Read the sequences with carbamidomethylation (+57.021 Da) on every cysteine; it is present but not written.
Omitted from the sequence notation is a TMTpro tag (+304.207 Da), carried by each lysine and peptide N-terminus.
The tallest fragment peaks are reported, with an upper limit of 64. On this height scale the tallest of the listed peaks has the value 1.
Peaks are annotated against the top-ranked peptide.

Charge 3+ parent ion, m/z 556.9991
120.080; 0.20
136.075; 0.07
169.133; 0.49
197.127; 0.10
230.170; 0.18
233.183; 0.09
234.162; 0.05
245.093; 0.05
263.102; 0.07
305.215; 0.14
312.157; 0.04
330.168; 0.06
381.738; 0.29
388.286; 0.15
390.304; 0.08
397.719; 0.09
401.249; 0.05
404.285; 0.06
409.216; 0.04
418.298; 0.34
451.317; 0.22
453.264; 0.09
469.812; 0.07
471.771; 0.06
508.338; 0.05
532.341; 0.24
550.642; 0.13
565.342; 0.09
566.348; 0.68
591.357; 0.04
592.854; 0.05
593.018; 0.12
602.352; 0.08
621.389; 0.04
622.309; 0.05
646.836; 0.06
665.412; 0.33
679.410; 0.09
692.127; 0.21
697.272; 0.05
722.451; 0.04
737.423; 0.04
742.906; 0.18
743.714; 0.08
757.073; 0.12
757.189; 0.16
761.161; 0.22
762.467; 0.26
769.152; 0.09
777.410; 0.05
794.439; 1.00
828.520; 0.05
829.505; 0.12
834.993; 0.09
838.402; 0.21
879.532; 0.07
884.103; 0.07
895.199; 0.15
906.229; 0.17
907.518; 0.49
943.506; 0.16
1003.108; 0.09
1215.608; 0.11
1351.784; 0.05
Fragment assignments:
ion	m/z
y(1)	451.317
y(2)	566.348
y(3)	665.412
y(4)	762.467
y(4)(2+)	381.738
b(1)	418.298
b(2)	532.341
b(3)	679.410
b(4)	794.439
b(5)	907.518
b(4)-NH3	777.410
a(1)	390.304
parent(2+)	834.993
internal-PV-CO	169.133
internal-PV	197.127
internal-FD	263.102
internal-PVD	312.157
imm. F	120.080
tag ion	305.215
Putative peptide: INFDLPVDK, probability 0.99
PTMs: only the fixed ones | Chemical formula: C65[13C]14H127N13[15N]4O21 | Share of listed intensity explained: 55% | Bonds covered: 8 of 8 | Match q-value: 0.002 | Measured neutral mass: 1667.975 Da | Termini: one end was not made by the enzyme | Order not fixed by the main ion series: none

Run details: Sample source (organism): Homo sapiens. Sample conditions: run type: fraction series; material: spinal cord tissue; extract: high-pH reversed-phase peptide fraction; fraction: 05. Protein digestion was performed with trypsin. Instrument: Orbitrap Astral; fragmentation: HCD.